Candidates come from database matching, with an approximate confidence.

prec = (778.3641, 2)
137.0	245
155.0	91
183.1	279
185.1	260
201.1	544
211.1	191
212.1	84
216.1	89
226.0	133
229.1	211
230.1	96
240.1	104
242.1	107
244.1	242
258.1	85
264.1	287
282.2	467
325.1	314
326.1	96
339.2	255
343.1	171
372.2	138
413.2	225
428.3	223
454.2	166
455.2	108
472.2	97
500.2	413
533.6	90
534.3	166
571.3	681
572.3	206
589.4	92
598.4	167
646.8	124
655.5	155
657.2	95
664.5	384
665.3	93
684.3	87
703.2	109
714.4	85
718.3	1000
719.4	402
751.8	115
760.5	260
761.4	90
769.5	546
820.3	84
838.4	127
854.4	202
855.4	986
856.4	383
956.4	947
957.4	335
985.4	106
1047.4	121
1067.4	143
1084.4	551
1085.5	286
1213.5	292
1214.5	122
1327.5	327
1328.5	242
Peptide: EVNEQTHFASMPR(+10) - confident, 99%
Chemical formula: C59[13C]6H100N16[15N]4O22S; Monoisotopic mass: 1554.7124 Da; Precursor error: +0.8 ppm; Source protein: NF-kappa-B-repressing factor (NKRF, O15226); Organism: Homo sapiens; Order taken from the database: E1-V2
Assigned peaks:
| m/z | ion |
|---|---|
| 185.1 | y1 |
| 201.1 | a2 |
| 211.1 | b2-H2O |
| 229.1 | b2 |
| 264.1 | y2-H2O |
| 282.2 | y2 |
| 325.1 | b3-H2O |
| 343.1 | b3 |
| 413.2 | y3 |
| 428.3 | y7^2 |
| 454.2 | b4-H2O |
| 472.2 | b4 |
| 500.2 | y4 |
| 571.3 | y5 |
| 572.3 | y5 isotope |
| 664.5 | y11^2 |
| 684.3 | b6-NH3 |
| 718.3 | y6 |
| 719.4 | y6 isotope |
| 769.5 | precursor-H2O^2 |
| 820.3 | b7-H2O |
| 838.4 | b7 |
| 855.4 | y7 |
| 856.4 | y7 isotope |
| 956.4 | y8 |
| 957.4 | y8 isotope |
| 985.4 | b8 |
| 1084.4 | y9 |
| 1085.5 | y9 isotope |
| 1213.5 | y10 |
| 1214.5 | y10 isotope |
| 1327.5 | y11 |
| 1328.5 | y11 isotope |

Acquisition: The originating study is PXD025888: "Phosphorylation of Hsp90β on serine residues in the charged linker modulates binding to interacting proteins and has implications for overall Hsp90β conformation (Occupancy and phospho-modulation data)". The specimen is from Homo sapiens. These spectra were measured on Orbitrap Fusion. The fragment scans are low resolution (about ±0.5 m/z).